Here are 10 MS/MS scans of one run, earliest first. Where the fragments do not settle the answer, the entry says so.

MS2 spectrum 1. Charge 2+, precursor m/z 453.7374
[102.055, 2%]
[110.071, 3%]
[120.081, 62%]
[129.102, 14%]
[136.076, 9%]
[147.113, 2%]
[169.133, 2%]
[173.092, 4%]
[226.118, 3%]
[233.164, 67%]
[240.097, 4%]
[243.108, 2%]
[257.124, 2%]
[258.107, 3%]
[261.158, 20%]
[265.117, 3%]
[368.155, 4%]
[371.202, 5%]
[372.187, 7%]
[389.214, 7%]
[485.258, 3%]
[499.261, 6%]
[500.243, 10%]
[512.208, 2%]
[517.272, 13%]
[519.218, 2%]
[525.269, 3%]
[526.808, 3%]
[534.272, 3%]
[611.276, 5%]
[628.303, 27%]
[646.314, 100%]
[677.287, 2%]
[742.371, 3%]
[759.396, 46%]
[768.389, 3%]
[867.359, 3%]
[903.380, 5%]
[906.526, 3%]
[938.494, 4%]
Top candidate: no reliable match

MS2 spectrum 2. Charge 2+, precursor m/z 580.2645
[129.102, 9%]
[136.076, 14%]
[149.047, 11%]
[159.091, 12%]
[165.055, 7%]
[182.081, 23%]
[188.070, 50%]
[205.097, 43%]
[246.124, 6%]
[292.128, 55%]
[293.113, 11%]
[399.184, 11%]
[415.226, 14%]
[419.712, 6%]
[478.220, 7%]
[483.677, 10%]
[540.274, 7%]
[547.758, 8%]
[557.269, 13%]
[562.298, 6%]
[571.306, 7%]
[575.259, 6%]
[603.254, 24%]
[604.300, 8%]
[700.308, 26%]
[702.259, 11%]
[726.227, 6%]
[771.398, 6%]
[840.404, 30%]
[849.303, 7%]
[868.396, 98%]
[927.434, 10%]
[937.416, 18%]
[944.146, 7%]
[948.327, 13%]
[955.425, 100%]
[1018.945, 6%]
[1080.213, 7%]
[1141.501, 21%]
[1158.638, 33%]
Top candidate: GEMREPPASW
Probability: 0.95
Other contenders: -
Modifications: none
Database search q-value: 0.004
From protein: Serine/threonine-protein kinase 11-interacting protein (STK11IP, Q8N1F8)
Fragment annotation: {"205.10": "y_1", "292.13": "y_2", "557.27": "y_5", "603.25": "b_5", "700.31": "b_6", "399.18": "b_7++", "868.40": "b_8", "955.43": "b_9", "478.22": "b_9++", "937.42": "b_9-H2O", "575.26": "a_5", "840.40": "a_8", "927.43": "a_9", "159.09": "immonium W"}

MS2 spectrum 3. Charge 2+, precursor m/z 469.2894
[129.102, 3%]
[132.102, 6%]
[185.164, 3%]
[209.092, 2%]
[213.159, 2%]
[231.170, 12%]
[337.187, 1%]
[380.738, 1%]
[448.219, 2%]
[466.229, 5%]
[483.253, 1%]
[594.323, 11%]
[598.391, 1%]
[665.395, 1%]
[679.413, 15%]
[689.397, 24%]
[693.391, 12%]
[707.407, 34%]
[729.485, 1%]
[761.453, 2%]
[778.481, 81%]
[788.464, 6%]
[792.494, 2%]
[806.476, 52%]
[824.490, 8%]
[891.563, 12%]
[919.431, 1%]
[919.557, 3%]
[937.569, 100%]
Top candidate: [Gln->pyro-Glu]-QPKEKIVI
Probability: 0.98
Other contenders: -
Modifications: cyclisation to pyroglutamate on the N-terminus
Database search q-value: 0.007
From protein: Abnormal spindle-like microcephaly-associated protein (ASPM, Q8IZT6)
Fragment annotation: {"132.10": "y_1", "231.17": "y_2", "729.49": "y_6", "209.09": "b_2", "337.19": "b_3", "466.23": "b_4", "594.32": "b_5", "707.41": "b_6", "806.48": "b_7", "213.16": "y_2-H2O", "448.22": "b_4-H2O", "689.40": "b_6-H2O", "788.46": "b_7-H2O", "679.41": "a_6", "778.48": "a_7", "937.57": "p"}

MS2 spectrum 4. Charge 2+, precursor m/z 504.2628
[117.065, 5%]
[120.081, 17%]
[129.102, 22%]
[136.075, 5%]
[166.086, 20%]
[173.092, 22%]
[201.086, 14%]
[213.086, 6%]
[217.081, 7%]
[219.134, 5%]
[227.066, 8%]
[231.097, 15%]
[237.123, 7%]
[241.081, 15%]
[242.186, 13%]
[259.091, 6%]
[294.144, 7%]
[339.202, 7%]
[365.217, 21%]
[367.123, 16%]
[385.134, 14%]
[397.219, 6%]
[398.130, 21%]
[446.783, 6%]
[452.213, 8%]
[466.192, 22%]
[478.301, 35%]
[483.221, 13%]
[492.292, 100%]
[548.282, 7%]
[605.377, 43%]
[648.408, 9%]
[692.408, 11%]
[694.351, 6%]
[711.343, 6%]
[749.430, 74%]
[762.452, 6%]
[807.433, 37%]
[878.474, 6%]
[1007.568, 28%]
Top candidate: EEGSIGRFI
Probability: 0.99
Other contenders: -
Modifications: none
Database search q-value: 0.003
From protein: All-trans-retinol 13,14-reductase (RETSAT, Q6NUM9)
Fragment annotation: {"492.29": "y_4", "605.38": "y_5", "692.41": "y_6", "749.43": "y_7", "878.47": "y_8", "259.09": "b_2", "241.08": "b_2-H2O", "385.13": "b_4-H2O", "711.34": "b_7-H2O", "231.10": "a_2", "120.08": "immonium F"}

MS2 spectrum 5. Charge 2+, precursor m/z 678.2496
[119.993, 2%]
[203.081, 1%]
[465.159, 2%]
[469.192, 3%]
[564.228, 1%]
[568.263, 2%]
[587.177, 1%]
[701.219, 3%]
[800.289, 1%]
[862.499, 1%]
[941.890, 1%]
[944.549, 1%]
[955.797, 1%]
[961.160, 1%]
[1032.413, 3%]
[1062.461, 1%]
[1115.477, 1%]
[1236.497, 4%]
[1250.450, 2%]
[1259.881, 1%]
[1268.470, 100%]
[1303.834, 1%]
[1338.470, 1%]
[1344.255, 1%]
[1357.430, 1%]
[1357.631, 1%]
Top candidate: not identified

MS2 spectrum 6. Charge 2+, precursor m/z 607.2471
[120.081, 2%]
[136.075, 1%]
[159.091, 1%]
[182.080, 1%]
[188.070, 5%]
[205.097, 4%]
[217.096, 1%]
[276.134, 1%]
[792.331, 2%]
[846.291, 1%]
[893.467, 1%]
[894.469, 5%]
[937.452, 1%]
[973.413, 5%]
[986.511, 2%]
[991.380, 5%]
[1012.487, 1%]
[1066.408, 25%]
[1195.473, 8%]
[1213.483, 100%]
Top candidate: no reliable match

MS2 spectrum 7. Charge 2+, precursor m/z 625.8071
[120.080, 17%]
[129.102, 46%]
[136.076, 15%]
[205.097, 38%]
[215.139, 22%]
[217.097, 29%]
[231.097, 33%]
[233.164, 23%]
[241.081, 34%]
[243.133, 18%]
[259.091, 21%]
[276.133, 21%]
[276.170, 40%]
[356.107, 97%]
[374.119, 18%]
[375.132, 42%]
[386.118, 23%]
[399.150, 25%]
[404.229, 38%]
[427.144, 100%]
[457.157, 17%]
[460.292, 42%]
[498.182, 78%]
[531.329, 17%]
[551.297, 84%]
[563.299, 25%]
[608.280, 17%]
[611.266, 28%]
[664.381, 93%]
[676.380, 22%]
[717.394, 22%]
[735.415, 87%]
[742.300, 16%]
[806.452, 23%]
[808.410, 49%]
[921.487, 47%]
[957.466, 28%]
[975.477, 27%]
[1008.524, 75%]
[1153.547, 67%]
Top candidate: EEDAALFKAWA
Probability: 0.98
Other contenders: -
Modifications: none
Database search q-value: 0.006
From protein: Interferon regulatory factor 4 (IRF4, Q15306)
Fragment annotation: {"276.13": "y_2", "735.42": "y_6", "806.45": "y_7", "259.09": "b_2", "374.12": "b_3", "975.48": "b_9", "241.08": "b_2-H2O", "356.11": "b_3-H2O", "427.14": "b_4-H2O", "498.18": "b_5-H2O", "611.27": "b_6-H2O", "957.47": "b_9-H2O", "231.10": "a_2", "460.29": "internal ALFK", "120.08": "immonium F"}

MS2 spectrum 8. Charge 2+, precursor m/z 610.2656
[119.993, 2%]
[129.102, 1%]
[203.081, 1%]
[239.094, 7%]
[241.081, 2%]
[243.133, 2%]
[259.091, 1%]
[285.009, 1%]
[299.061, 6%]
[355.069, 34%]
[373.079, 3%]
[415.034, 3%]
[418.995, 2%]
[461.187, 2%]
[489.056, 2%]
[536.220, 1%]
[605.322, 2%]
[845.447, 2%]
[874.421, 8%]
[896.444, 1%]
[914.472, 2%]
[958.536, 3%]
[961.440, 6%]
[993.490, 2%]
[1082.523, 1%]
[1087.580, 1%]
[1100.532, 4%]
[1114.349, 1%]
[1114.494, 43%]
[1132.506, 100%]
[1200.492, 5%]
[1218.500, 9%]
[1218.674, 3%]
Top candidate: unknown

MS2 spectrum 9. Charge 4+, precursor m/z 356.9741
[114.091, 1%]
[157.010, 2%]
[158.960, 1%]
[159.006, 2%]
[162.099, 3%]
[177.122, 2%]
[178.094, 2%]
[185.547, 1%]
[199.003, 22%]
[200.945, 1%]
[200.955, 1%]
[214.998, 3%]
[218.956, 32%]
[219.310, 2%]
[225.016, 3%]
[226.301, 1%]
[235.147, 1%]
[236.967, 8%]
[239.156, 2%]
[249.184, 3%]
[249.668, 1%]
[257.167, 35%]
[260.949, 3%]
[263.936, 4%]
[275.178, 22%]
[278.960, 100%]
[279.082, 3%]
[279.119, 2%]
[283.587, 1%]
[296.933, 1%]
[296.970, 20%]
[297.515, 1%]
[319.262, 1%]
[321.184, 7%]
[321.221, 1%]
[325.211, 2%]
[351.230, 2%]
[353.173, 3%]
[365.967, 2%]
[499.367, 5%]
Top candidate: none found

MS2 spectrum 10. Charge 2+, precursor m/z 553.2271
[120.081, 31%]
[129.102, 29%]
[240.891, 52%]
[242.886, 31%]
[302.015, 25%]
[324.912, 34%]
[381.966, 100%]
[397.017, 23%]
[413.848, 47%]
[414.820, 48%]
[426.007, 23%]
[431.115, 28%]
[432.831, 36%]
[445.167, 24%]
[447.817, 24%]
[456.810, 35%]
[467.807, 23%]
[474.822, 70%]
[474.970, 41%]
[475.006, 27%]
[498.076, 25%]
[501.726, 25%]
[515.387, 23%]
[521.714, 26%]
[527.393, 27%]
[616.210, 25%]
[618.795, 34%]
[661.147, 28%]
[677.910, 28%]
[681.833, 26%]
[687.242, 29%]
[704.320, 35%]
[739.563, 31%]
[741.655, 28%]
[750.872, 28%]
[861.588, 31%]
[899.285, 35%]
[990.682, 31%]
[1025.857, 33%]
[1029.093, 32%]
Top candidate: none found

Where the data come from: The origin of the sample is Homo sapiens. Cells lysed, HLA-I complexes immunoprecipitated with W6/32, peptides acid-eluted, RP-HPLC fractionated (odd/even pools without beta2-microglobulin), label-free LC-MS/MS on Orbitrap Fusion Lumos with de novo sequencing. The sample: strain: C8166; material: T cell line cells; treatment: HIV-1 IIIB infection; extract: HLA class I-bound peptides (W6/32 immunoprecipitation). Keep in mind that nobody digested this sample with a protease before measuring it. For these measurements the instrument was Orbitrap Fusion Lumos.